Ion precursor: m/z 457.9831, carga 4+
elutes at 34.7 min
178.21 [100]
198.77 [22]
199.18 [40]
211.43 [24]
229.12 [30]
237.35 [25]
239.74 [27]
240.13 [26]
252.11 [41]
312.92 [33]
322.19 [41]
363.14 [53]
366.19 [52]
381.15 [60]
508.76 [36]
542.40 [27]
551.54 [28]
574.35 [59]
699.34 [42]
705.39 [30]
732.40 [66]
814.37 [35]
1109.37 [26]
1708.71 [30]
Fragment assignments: 574.35 y5; 705.39 y6; 252.11 b2; 381.15 b3; 508.76 y9-H2O++; 363.14 b3-H2O
Peptide call: HNELSTLEAEMAVEKK
P(correct): 90%
Mass error: -0.2 ppm
Intensity explained: 29%
From protein: DNA-directed RNA polymerase subunit beta' (rpoC, A0QS66)
Residues: 145-160
Taxon: Mycolicibacterium smegmatis
Observed mass: 1827.903 Da
Stretches of unproven order: H1-N2, L4-E10, A12-K16

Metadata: Source organism: Mycolicibacterium smegmatis. The enzyme used for digestion was trypsin. MS2 spectra: HCD, acquired on Orbitrap Fusion Lumos.